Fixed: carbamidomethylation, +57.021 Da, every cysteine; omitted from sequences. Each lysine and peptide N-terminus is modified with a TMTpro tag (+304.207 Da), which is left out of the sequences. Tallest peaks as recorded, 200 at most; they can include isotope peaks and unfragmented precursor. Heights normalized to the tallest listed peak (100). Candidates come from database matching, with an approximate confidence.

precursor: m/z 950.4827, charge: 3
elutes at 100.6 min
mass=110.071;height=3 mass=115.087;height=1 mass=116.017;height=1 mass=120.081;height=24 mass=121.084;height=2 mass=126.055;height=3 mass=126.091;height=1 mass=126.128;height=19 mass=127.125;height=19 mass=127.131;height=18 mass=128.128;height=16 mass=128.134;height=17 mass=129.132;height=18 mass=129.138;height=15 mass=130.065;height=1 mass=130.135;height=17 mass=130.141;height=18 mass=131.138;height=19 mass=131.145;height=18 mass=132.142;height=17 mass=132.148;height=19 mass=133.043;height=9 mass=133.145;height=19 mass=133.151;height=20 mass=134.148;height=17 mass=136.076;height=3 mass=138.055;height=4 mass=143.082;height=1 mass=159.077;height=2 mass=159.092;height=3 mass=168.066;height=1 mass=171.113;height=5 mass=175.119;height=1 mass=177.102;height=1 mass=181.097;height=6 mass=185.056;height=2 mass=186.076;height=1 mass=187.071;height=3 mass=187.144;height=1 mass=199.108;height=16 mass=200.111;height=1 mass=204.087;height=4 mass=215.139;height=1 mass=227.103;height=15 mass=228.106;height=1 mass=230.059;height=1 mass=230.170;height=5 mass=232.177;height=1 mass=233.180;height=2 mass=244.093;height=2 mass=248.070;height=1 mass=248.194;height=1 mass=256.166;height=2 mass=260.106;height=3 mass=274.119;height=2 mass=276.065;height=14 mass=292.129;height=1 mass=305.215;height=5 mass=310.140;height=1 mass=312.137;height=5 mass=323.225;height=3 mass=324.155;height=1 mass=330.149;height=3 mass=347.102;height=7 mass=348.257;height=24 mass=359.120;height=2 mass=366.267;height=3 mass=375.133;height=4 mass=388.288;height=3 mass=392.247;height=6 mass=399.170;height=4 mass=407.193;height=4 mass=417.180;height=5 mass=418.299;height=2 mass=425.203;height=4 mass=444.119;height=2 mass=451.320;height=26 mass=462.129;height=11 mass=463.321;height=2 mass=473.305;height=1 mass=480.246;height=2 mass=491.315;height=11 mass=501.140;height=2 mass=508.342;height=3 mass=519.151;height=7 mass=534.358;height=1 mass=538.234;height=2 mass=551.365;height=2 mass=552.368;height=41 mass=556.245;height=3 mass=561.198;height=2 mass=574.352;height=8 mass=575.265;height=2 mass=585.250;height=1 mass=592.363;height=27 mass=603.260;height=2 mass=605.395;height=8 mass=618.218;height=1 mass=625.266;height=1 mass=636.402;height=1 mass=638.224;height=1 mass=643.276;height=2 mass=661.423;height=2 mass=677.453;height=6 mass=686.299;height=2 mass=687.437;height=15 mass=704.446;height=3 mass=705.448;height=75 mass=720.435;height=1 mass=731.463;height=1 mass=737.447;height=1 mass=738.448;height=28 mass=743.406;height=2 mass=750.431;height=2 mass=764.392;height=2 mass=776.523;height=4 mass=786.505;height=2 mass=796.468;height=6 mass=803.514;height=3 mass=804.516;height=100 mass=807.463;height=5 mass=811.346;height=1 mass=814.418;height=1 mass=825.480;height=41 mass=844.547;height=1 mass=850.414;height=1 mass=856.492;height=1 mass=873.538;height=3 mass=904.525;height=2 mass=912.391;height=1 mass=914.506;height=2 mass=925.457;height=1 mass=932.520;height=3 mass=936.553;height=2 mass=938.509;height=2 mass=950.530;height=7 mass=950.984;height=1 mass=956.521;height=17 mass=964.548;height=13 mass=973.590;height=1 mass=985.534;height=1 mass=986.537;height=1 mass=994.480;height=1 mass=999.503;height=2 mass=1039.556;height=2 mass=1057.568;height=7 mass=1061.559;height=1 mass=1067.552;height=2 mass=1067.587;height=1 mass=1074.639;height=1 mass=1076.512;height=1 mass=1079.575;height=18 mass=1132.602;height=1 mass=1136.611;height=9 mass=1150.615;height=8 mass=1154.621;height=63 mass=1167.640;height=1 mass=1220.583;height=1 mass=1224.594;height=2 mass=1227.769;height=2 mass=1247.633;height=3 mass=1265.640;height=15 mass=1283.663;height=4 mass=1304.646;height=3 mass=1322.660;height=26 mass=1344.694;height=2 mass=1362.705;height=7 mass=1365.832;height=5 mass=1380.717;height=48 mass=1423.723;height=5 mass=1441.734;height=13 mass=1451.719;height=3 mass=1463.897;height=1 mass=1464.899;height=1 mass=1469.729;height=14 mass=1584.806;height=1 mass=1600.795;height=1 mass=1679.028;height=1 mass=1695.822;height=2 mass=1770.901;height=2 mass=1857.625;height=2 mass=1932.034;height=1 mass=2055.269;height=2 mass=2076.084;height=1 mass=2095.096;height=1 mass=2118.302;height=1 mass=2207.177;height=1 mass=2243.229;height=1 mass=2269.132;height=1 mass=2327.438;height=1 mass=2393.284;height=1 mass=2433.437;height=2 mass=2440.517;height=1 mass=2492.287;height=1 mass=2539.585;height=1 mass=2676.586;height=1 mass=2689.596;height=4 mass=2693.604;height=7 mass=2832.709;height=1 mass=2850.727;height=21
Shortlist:
1. SVTLVCDADGFPEPTMSWTK (confidence 0.99)
Modified residues: only the fixed ones | Elemental formula: C114[13C]14H199N25[15N]4O39S2 | Protein match: Neural cell adhesion molecule 1 (Ncam1, P13596) | Species: Rattus norvegicus | Peptide ends: one end was not made by the enzyme | Residues whose order the peaks leave open: none
Annotation: imm. F (120.081); imm. F 13C (121.084); reporter ion (126.128); reporter ion (127.125); reporter ion (127.131); reporter ion (128.128); reporter ion (128.134); reporter ion (129.132); reporter ion (129.138); reporter ion (130.135); reporter ion (130.141); reporter ion (131.138); reporter ion (131.145); reporter ion (132.142); reporter ion (132.148); imm. C(cam) (133.043); reporter ion (133.145); reporter ion (133.151); reporter ion (134.148); int DA-CO (159.077); imm. W (159.092); int PT-CO (171.113); int PT-H2O (181.097); int DA (187.071); int TL-CO (187.144); int PT (199.108); int PT 13C (200.111); int TL (215.139); int PE (227.103); int PE 13C (228.106); int ADG (244.093); int CD-CO (248.070); int VC (260.106); int SW (274.119); int CD (276.065); cleaved tag (305.215); int PTM-H2O (312.137); int PEP (324.155); int PTM (330.149); int CDA (347.102); int DADG (359.120); int VCD (375.133); b1 (392.247); int DGFP (417.180); int PEPT (425.203); y1 (451.320); int CDAD (462.129); a2 (463.321); b2-H2O (473.305); b2 (491.315); y2-H2O (534.358); y2 (552.368); int PEPTM (556.245); b3-H2O (574.352); b3 (592.363); int PTMSW (603.260); int PEPTMS (643.276); a4 (677.453); b4-H2O (687.437); b4 (705.448); y3-H2O (720.435); y3 (738.448); y10^2 (764.392); a5 (776.523); b5-H2O (786.505); b5 (804.516); y4-H2O (807.463); y4 (825.480); y12^2 (850.414); a6 (936.553); y5-H2O (938.509); y5 (956.521); b6 (964.548); y6-H2O (1039.556); y6 (1057.568); b7-H2O (1061.559); b7 (1079.575); b8-H2O (1132.602); y7-H2O (1136.611); b8 (1150.615); y7 (1154.621); b9-H2O (1247.633); b9 (1265.640); y8 (1283.663); b10-H2O (1304.646); b10 (1322.660); y9-H2O (1362.705); y9 (1380.717); a11 (1441.734); b11-H2O (1451.719); b11 (1469.729); y11 (1584.806); b13 (1695.822)

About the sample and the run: The biological source of the sample is Rattus norvegicus. Digestion of the proteins employed trypsin. Which instrument? Q Exactive HF.